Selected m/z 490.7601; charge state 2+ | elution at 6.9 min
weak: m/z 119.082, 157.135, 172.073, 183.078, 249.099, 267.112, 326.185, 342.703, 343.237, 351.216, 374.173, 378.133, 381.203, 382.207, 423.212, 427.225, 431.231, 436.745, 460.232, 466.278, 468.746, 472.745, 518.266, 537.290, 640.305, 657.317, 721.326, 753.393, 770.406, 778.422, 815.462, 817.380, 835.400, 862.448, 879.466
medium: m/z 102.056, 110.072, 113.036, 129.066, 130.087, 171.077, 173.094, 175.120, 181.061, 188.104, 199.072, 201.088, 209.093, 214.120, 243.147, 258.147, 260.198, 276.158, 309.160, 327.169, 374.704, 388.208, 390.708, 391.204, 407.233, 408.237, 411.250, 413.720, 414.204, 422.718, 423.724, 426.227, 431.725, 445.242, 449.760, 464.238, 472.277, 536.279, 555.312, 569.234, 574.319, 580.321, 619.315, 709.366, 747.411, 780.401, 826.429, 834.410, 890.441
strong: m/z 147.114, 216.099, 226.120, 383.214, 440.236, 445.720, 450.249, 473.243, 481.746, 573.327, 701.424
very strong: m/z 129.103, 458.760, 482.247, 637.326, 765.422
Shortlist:
- TNKTEM[Oxidation]LK, high, 99%
PTMs: oxidation on M6; Molecular formula: C40H73N11O15S; Calculated monoisotopic mass: 979.5008 Da; Precursor error: +4.9 ppm; Explained intensity: 62%; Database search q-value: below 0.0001
Fragment assignments:
ion	m/z
imm(E)	102.06
y1-H2O	129.10
y1-NH3	130.09
y1	147.11
a2	188.10
b2-NH3	199.07
b4-H2O²⁺	214.12
b2	216.10
NK internal	243.15
y2	260.20
b3-H2O	326.19
b3-NH3	327.17
y3-CH4SO	343.24
y6-CH4SO²⁺	351.22
y6-NH3²⁺	374.70
TEM[Oxidation] internal	378.13
y6²⁺	383.21
y3	407.23
y7-CH4SO²⁺	408.24
y7-H2O²⁺	431.23
y7-NH3²⁺	431.73
y7²⁺	440.24
b4	445.24
precursor-CH4SO²⁺	458.76
y4-CH4SO	472.28
precursor-NH3²⁺	482.25
y4-H2O	518.27
y4	536.28
y5-CH4SO	573.33
y5-H2O	619.32
y5	637.33
y6-CH4SO	701.42
b6	721.33
y6-H2O	747.41
y6	765.42
b7-CH4SO	770.41
y7-CH4SO	815.46
b7-NH3	817.38
b7	834.41
y7	879.47

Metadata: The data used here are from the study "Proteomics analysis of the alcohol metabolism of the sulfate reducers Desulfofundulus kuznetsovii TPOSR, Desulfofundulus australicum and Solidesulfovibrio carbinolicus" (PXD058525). Recorded for this sample: material: cells; genotype: wild type; treatment: electron donor: methanol; dose: 20 mM; medium: sulfate basal medium with cobalt and vitamin B12; time: mid-exponential phase. Digestion protease: trypsin. Instrument: Orbitrap Exploris 480; fragmentation: HCD.